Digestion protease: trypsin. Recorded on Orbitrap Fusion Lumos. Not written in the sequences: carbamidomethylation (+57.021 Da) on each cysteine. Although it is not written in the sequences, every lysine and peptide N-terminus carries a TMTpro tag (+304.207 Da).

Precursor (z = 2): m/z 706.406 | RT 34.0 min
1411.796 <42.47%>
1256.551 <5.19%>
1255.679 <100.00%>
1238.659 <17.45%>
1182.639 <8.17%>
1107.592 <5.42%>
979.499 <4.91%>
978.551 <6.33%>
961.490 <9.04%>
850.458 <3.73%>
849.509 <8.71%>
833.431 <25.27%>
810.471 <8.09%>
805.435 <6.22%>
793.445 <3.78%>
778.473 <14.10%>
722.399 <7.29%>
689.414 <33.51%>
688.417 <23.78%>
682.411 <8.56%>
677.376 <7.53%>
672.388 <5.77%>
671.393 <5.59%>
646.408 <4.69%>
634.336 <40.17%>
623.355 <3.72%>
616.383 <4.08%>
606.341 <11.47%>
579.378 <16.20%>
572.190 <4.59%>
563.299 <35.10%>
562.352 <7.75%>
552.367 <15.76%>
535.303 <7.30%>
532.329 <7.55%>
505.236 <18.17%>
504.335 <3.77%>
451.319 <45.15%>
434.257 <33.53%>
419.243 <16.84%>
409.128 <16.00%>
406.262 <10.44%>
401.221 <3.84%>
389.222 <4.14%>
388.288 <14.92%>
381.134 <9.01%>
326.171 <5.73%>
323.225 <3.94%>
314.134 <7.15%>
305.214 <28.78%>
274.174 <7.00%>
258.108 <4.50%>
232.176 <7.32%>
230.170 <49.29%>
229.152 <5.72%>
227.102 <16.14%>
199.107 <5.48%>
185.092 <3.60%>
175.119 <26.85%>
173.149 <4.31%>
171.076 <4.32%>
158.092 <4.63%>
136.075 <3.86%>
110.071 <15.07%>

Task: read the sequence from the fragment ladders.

At charge 2+, a precursor m/z of 706.406 gives a neutral mass of 1410.797 Da.

y ladder (C-terminus first), start = water + proton (19.018):
y1 451.319: +432.301 = K(+304.21)
y2 579.378: +128.059 = Q
y4 778.473: +199.095 = a gap that may be A + Q (this step gives no order)
y5 849.509: +71.036 = A
y6 978.551: +129.042 = E
Interval from the last y ion to the full peptide (MH+): 433.25 = E with the terminal +304.21

Series: b; read from: N-terminus; start: a proton (1.007):
b1 434.257: +433.250 = E with the terminal +304.21
b2 563.299: +129.042 = E
b3 634.336: +71.037 = A
b5 833.431: +199.095 = a gap that may be A + Q (this step gives no order)
b6 961.490: +128.059 = Q
(MH+ - H2O) less the final b ion: 432.30 = K(+304.21)

That gives EEA(199.095 Da)QK; these steps do not settle the rest.

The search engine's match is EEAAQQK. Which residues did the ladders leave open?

AQ accounts for the 199.095 gap (calc. 199.096).
Its calculated mass is 1410.796 Da, and the precursor gives 1410.797.

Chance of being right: 95%
Labelled peaks: 451.32 y1+; 1411.80 precursor+; 634.34 b3+; 563.30 b2+; 434.26 b1+; 305.21 tag ion; 833.43 b5+; 579.38 y2+; 778.47 y4+; 606.34 a3+; 406.26 a1+; 961.49 b6+; 849.51 y5+; 562.35 y2-NH3+; 535.30 a2+; 978.55 y6+; 805.44 a5+